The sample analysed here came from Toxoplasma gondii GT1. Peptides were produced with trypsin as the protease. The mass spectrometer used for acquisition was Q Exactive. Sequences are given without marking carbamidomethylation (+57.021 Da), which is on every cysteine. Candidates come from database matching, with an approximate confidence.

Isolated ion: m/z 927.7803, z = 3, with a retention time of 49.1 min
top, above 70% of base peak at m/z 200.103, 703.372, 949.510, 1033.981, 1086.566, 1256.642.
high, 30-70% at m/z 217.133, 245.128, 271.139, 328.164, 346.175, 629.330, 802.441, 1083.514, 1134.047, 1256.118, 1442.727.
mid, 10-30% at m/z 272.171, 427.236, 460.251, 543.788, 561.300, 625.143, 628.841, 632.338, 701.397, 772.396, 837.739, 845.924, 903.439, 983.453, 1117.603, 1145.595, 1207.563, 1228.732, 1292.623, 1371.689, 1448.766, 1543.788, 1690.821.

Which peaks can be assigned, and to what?
y2 272.171; y4 460.251; y5 561.300; y6 632.338; y7 703.372; y8 802.441; y9 949.510; y10 1086.566; y10^2+ 543.788; y12^2+ 628.841; y13 1371.689; y14 1442.727; y15 1543.788; y15^2+ 772.396; y16^2+ 845.924; y17^2+ 903.439; y18^2+ 983.453; y19^2+ 1033.981; y20^2+ 1083.514; y21^2+ 1134.047; y22^2+ 1207.563; y23^2+ 1256.118; y23^3+ 837.739; b2 200.103; b3 271.139; internal PF-CO 217.133; internal PF 245.128; internal PFT-H2O 328.164; internal PFT 346.175

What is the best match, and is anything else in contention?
{"AQAPFTVTCDFTADGLHFVAATTSPR": "99%"}